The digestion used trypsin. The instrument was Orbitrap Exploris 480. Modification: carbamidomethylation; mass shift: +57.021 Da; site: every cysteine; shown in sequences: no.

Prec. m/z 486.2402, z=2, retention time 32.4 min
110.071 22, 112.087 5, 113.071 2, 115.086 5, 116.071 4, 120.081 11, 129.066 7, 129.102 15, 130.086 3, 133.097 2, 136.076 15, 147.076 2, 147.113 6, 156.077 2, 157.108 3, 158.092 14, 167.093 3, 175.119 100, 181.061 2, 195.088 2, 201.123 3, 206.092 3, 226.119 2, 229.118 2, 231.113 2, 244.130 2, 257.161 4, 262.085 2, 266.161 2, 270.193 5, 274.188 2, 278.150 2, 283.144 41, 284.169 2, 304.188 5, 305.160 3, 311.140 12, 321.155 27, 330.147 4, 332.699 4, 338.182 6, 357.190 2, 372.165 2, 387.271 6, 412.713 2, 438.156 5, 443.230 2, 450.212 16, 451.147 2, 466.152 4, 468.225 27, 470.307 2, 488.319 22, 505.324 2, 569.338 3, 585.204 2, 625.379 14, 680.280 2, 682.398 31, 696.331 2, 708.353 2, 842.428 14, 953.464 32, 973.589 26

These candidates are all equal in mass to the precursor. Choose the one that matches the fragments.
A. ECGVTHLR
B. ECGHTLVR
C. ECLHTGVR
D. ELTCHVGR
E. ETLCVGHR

ECGHTLVR, option B.

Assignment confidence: confident
Fragment assignments:
ion	m/z
imm. H	110.071
imm. R-NH3	112.087
y1-H2O	157.108
y1-NH3	158.092
int. GH-CO	167.093
y1	175.119
int. GH	195.088
y2-NH3	257.161
a2	262.085
y2	274.188
y5-H2O(2+)	304.188
y6-H2O(2+)	332.699
y3	387.271
y7-H2O(2+)	412.713
b4-H2O	466.152
y4-H2O	470.307
y4	488.319
b5	585.204
y5	625.379
b6-H2O	680.280
y6	682.398
y7	842.428